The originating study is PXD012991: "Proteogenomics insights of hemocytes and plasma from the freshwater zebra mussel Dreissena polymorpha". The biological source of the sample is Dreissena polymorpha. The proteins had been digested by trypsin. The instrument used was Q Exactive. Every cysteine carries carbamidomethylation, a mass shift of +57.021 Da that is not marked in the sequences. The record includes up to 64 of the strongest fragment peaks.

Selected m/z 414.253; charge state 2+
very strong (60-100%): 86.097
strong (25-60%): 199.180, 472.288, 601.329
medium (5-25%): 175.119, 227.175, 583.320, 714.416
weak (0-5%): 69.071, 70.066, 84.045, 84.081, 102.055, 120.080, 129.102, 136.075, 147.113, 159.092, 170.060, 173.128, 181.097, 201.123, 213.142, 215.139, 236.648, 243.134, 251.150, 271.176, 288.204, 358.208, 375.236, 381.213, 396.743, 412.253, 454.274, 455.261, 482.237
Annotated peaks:
y1 +R: 175.119
y2 +L: 288.204
y3 +S: 375.236
y4 +P: 472.288
y4++: 236.648
y5 +E: 601.329
y6 +L: 714.416
b2 +LL: 227.175
y2-NH3: 271.176
y3-NH3: 358.208
y4-H2O: 454.274
y4-NH3: 455.261
y5-H2O: 583.320
a2: 199.180
SL-CO internal: 173.128
SL internal: 201.123
LE-CO internal: 215.139
LE internal: 243.134
Imm-P: 70.066
Imm-E-H2O: 84.045
Imm-L/I: 86.097
Imm-E: 102.055
Likeliest peptide: LLEPSLR
Chance of being right: 0.50
Other candidates: IIEPSLR (prob. 0.50)